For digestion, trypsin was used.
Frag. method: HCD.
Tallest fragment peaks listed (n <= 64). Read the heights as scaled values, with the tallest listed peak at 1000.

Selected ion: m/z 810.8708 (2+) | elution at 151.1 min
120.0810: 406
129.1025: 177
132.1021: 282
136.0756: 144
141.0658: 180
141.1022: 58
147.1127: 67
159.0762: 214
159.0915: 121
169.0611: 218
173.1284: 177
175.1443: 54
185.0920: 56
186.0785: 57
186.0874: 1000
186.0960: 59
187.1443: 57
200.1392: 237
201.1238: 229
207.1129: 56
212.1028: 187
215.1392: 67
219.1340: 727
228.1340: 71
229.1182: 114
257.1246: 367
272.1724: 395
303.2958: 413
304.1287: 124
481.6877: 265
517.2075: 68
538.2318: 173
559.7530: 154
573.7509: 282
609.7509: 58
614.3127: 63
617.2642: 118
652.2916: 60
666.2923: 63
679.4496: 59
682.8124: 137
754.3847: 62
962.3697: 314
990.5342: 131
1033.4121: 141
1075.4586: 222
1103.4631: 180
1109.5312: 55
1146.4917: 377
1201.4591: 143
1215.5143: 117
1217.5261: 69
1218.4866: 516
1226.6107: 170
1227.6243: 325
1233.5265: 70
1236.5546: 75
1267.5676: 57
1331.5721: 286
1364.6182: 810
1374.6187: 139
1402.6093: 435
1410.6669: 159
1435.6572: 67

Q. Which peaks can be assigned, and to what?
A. {"y1": 132.10, "y2": 219.13, "y11": 1267.57, "y12": 1364.62, "y12^2": 682.81, "y13": 1435.66, "b2": 186.09, "b3": 257.12, "b10": 1103.46, "b11": 1218.49, "b11^2": 609.75, "b12": 1331.57, "b12^2": 666.29, "b13": 1402.61, "y2-H2O": 201.12, "b2-NH3": 169.06, "b11-NH3": 1201.46, "a13": 1374.62, "int AS-H2O": 141.07, "int AS": 159.08, "int PS": 185.09, "int DL": 229.12}

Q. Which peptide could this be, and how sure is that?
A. ANAPSC[Methylthio]DRLEDLASL
P(correct): 99%

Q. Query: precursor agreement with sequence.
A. We calculate m/z 810.8714, so the error is -0.8 ppm.

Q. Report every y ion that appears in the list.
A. y1, y2, y11, y12 and y13.